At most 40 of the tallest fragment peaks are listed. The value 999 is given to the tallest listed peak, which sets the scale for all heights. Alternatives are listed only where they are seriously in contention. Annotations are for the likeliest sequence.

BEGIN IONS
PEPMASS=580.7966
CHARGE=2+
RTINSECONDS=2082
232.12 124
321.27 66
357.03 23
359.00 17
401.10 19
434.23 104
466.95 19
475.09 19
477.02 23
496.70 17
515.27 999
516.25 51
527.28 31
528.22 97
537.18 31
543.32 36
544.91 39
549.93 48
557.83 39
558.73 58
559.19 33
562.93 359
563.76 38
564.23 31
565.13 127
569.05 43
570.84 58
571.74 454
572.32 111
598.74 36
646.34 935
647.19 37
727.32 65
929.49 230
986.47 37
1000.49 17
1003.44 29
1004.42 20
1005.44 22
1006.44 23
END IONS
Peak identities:
mz,ion
232.12,y2 +GR
515.27,y5 +PAD
727.32,y7 +PD
434.23,b1 +(tmtpro)-E
646.34,b3 +PD
929.49,b6 +PAD
986.47,b7 +G
571.74,parent-H2O++
516.25,y5 13C
647.19,b3 13C
ID: (tmtpro)-EPDPADGR
Reliability: near certain
Theoretical neutral mass: 1159.5794 Da
Error: -0.7 ppm
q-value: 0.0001
Observed mass: 1159.579 Da
Order not fixed by the main ion series: P2-D3, P4-D6

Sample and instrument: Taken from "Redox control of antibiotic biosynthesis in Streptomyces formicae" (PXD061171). Derived from Streptomyces formicae. The sample: material: whole-cell biomass; medium: SFM agar; time: 5 days growth. Peptides were produced with trypsin as the protease. Instrument: Orbitrap Eclipse; fragmentation: CID. Fragment m/z values are accurate only to about 0.5.